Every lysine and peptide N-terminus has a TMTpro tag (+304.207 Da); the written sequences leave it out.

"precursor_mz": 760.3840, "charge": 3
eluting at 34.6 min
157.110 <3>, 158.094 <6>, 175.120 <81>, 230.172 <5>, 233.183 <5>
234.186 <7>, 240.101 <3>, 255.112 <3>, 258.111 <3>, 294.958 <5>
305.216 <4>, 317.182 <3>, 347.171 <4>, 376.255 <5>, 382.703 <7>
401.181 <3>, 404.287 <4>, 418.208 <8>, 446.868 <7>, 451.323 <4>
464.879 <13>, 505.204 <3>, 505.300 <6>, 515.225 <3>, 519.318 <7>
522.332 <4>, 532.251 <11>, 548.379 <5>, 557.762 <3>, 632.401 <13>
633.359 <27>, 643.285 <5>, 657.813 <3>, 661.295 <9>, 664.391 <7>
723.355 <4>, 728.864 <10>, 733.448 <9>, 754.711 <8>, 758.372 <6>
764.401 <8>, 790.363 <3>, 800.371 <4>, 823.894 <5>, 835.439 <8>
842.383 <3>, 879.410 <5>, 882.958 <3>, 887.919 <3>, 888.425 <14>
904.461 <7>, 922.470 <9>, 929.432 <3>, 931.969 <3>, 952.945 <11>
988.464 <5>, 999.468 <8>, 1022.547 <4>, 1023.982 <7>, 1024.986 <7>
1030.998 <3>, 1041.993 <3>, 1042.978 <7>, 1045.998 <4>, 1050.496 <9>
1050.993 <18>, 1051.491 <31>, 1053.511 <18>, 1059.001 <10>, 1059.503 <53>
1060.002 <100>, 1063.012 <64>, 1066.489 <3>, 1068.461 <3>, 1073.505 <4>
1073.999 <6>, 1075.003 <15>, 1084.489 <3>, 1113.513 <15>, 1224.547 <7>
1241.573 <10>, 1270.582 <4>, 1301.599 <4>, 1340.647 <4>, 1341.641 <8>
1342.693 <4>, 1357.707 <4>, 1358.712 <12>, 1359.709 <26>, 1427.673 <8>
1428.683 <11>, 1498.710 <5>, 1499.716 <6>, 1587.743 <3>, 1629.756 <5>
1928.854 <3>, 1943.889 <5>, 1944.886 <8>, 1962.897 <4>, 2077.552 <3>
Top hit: AEQMASVQNAQRENAGDR
Match probability: 0.99
Molecular formula: C84[13C]7H152N30[15N]2O34S
Monoisotopic mass: 2278.1045 Da
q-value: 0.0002
Protein: Tight junction protein 2 (Tjp2, Q9Z0U1)
Neutral mass: 2278.130 Da
Residues whose order the peaks leave open: V7-R12, G16-D17
Identified fragments: 175.120: y1, 633.359: b3, 1113.513: y10-NH3, 1428.683: y13-NH3 M+1, 532.251: y5, 1241.573: y11-NH3, 922.470: b6, 661.295: y6, 835.439: b5, 999.468: y9-NH3, 764.401: b4, 1427.673: y13-NH3, 418.208: y4, 754.711: precursor-NH3^3, 904.461: b6-H2O, 1499.716: y14-NH3 M+1, 505.300: b2, 758.372: y14^2, 158.094: y1-NH3, 376.255: b1, 1629.756: y15-NH3, 1498.710: y14-NH3, 823.894: y15^2, 643.285: y6-H2O, 879.410: y16-NH3^2, 347.171: y3, 305.216: whole tag, 800.371: y7-NH3, 1340.647: y12-NH3, 401.181: y4-NH3, 887.919: y16^2, 157.110: y1-H2O, 515.225: y5-NH3

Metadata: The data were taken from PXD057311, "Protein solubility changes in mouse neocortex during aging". The sample was sourced from Mus musculus. The study examines how protein solubility changes in mouse neocortex during aging, profiling the insoluble proteome (insolubilome) as a readout of proteostasis. Neocortex tissue fractions from mice of different ages were labelled with 18-plex TMT, pooled and fractionated, so every run contains all conditions. The sample: run type: fraction series; material: neocortex; fraction: basic pH fraction 42. Peptides were produced with trypsin as the protease. The spectra come from Orbitrap Exploris 480, and fragmentation was by HCD.